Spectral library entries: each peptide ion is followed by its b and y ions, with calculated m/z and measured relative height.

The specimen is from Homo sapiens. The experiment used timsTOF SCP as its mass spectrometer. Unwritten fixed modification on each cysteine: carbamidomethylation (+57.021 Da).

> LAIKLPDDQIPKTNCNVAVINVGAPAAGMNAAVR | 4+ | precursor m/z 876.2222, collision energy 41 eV
298.213	656 (b_3)
416.262	257 (y_4)
426.307	394 (b_4)
479.250	1000 (y_10++)
497.782	344 (b_9++)
530.305	404 (y_5)
539.392	962 (b_5)
554.324	339 (b_10++)
636.444	109 (b_6)
649.835	503 (y_14++)
661.345	109 (y_6)
706.377	169 (y_15++)
718.366	568 (y_7)
751.471	115 (b_7)
789.404	568 (y_8)
791.430	372 (y_17++)
854.459	131 (b_15++)
860.441	208 (y_9)
866.498	120 (b_8)
911.480	328 (b_16++)
957.493	923 (y_10)
961.014	394 (b_17++)
994.557	481 (b_9)
996.533	497 (b_18++)
1028.531	186 (y_11)
1046.067	213 (b_19++)
1085.546	224 (y_22++)
1085.552	312 (y_12)
1102.609	229 (b_20++)
1107.641	246 (b_10)
1159.630	339 (b_21++)
1298.663	148 (y_14)

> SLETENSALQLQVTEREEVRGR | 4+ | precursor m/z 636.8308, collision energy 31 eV
308.680	580 (y_5++)
330.166	840 (b_3)
431.214	950 (b_4)
451.252	706 (y_7++)
566.297	462 (y_9++)
615.831	739 (y_10++)
679.860	412 (y_11++)
736.402	1000 (y_12++)
745.395	361 (y_6)
761.331	361 (b_7)
800.432	857 (y_13++)
832.368	177 (b_8)
856.974	655 (y_14++)
892.492	555 (y_15++)
901.496	445 (y_7)
936.008	428 (y_16++)
993.030	655 (y_17++)

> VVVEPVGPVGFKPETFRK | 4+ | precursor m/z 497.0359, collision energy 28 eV
276.169	314 (y_4++)
298.213	308 (b_3)
389.216	553 (y_6++)
427.255	541 (b_4)
453.264	421 (y_7++)
524.308	509 (b_5)
551.330	277 (y_4)
555.309	560 (y_9++)
604.843	522 (y_10++)
604.856	459 (b_12++)
623.376	522 (b_6)
653.369	358 (y_11++)
653.382	742 (b_13++)
680.373	1000 (y_5)
680.398	176 (b_7)
681.880	654 (y_12++)
731.414	214 (y_13++)
777.425	623 (y_6)
777.451	201 (b_8)
779.941	333 (y_14++)
905.520	63 (y_7)
1109.610	245 (y_9)
1208.704	314 (b_12)

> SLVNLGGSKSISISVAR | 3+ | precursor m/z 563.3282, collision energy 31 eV
201.123	421 (b_2)
246.156	421 (y_2)
300.192	450 (b_3)
345.224	500 (y_3)
414.235	157 (b_4)
428.748	571 (b_9++)
432.257	643 (y_4)
527.319	336 (b_5)
545.341	650 (y_5)
552.822	157 (y_11++)
572.322	150 (b_12++)
581.333	157 (y_12++)
584.340	150 (b_6)
632.373	857 (y_6)
637.875	657 (y_13++)
641.362	493 (b_7)
694.896	979 (y_14++)
744.431	1000 (y_15++)
745.457	536 (y_7)
800.973	357 (y_16++)
832.489	171 (y_8)
943.521	322 (b_10)
1047.616	150 (y_10)
1104.637	150 (y_11)
1143.637	257 (b_12)
1161.659	357 (y_12)
1274.743	64 (y_13)

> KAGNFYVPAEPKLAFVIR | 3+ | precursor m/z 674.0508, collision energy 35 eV
341.171	557 (b_6++)
371.204	207 (b_4)
390.706	729 (b_7++)
423.782	322 (y_7++)
439.232	707 (b_8++)
472.308	579 (y_8++)
474.751	600 (b_9++)
518.272	564 (b_5)
534.340	71 (y_4)
572.348	393 (y_10++)
605.377	993 (y_5)
620.874	729 (y_11++)
670.408	421 (y_12++)
681.336	428 (b_6)
718.461	650 (y_6)
743.906	271 (b_14++)
751.940	400 (y_13++)
780.404	1000 (b_7)
825.474	350 (y_14++)
846.556	243 (y_7)
911.007	571 (y_16++)
943.609	521 (y_8)
948.494	536 (b_9)
1077.536	229 (b_10)
1240.741	64 (y_11)

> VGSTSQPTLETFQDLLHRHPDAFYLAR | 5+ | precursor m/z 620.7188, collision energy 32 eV
246.156	624 (y_2)
432.209	465 (b_5)
522.303	386 (y_4)
623.328	673 (y_10++)
669.372	555 (y_5)
691.857	1000 (y_11++)
740.409	257 (y_6)
748.399	436 (y_12++)
758.368	317 (b_8)
855.436	475 (y_7)
952.489	89 (y_8)
1000.018	901 (y_16++)
1000.495	416 (b_10)
1050.542	346 (y_17++)
1089.548	495 (y_9)

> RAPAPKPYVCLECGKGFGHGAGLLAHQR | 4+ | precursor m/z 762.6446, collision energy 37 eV
359.722	785 (b_7++)
396.235	127 (b_4)
440.236	772 (y_3)
441.253	1000 (b_8++)
511.274	354 (y_4)
530.294	646 (y_10++)
621.383	684 (b_6)
624.358	468 (y_5)
660.850	937 (y_13++)
691.866	443 (b_12++)
833.423	443 (y_16++)
881.499	709 (b_8)
922.522	620 (y_9)
1059.581	607 (y_10)

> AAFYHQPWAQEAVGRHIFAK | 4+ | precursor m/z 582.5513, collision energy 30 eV
365.218	733 (y_3)
408.195	700 (b_7++)
414.746	889 (y_7++)
464.280	311 (y_8++)
499.798	1000 (y_9++)
501.235	855 (b_8++)
536.754	833 (b_9++)
564.320	511 (y_10++)
590.272	278 (b_5)
628.349	622 (y_11++)
663.867	622 (y_12++)
718.331	244 (b_6)
805.434	755 (y_14++)
815.383	444 (b_7)
828.484	745 (y_7)
869.463	1000 (y_15++)
1001.463	100 (b_8)

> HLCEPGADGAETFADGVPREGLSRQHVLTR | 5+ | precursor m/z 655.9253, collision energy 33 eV
251.150	338 (b_2)
319.142	518 (b_5++)
347.652	964 (b_6++)
383.171	532 (b_7++)
389.251	576 (y_3)
411.181	439 (b_3)
540.224	1000 (b_4)
555.331	381 (y_9++)
625.378	288 (y_5)
648.363	597 (y_11++)
694.298	719 (b_6)
753.437	173 (y_6)
765.335	295 (b_7)
852.984	273 (y_15++)
937.383	158 (b_9)
1008.420	345 (b_10)
1238.511	65 (b_12)

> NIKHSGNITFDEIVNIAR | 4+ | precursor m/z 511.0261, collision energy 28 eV
359.240	312 (y_3)
376.196	1000 (b_7++)
432.738	388 (b_8++)
473.283	512 (y_4)
483.262	376 (b_9++)
493.288	265 (b_4)
556.796	506 (b_10++)
572.352	347 (y_5)
614.309	447 (b_11++)
637.342	435 (b_6)
678.831	253 (b_12++)
685.436	53 (y_6)
751.385	188 (b_7)
784.907	477 (b_14++)
864.469	129 (b_8)
965.516	288 (b_9)

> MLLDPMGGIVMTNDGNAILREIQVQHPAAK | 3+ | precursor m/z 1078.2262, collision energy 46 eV
245.132	744 (b_2)
289.187	779 (y_3)
358.216	791 (b_3)
386.240	582 (y_4)
473.243	721 (b_4)
523.299	302 (y_5)
701.336	1000 (b_6)
758.358	732 (b_7)
787.462	488 (y_14++)
815.379	860 (b_8)
1038.053	756 (y_19++)
1153.108	826 (y_21++)

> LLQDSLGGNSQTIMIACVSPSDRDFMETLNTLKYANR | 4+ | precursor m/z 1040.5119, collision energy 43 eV
355.234	686 (b_3)
433.248	1000 (y_7++)
470.261	294 (b_4)
523.262	637 (y_4)
557.293	461 (b_5)
597.336	265 (y_10++)
670.377	647 (b_6)
764.441	373 (y_6)
784.420	480 (b_8)
1086.031	686 (y_18++)

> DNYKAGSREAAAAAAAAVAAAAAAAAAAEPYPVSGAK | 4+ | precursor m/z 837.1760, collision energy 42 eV
230.077	331 (b_2)
261.121	398 (b_4++)
279.666	491 (y_6++)
362.203	331 (y_4)
409.724	373 (y_8++)
461.272	195 (y_5)
521.235	195 (b_4)
558.325	585 (y_6)
582.276	178 (b_11++)
617.794	313 (b_12++)
653.313	898 (b_13++)
687.357	602 (y_15++)
688.831	593 (b_14++)
724.350	856 (b_15++)
758.394	627 (y_17++)
759.868	831 (b_16++)
795.387	542 (b_17++)
818.441	593 (y_8)
844.921	491 (b_18++)
880.440	161 (b_19++)
915.958	415 (b_20++)
947.483	313 (y_9)
951.477	475 (b_21++)
1018.520	212 (y_10)
1021.470	517 (b_9)
1022.514	1000 (b_23++)
1089.557	313 (y_11)
1160.595	169 (y_12)
1163.544	297 (b_11)
1231.632	331 (y_13)

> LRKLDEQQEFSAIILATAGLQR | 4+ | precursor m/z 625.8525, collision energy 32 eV
270.192	412 (b_2)
303.178	312 (y_2)
416.262	259 (y_3)
473.283	1000 (y_4)
506.283	388 (b_8++)
511.371	523 (b_4)
544.320	153 (y_5)
570.804	941 (b_9++)
626.398	335 (b_5)
645.368	388 (y_6)
687.854	429 (b_11++)
716.405	523 (y_7)
723.373	535 (b_12++)
745.422	247 (y_14++)
779.915	359 (b_13++)
829.489	200 (y_8)
836.457	406 (b_14++)
883.500	276 (b_7)
942.573	129 (y_9)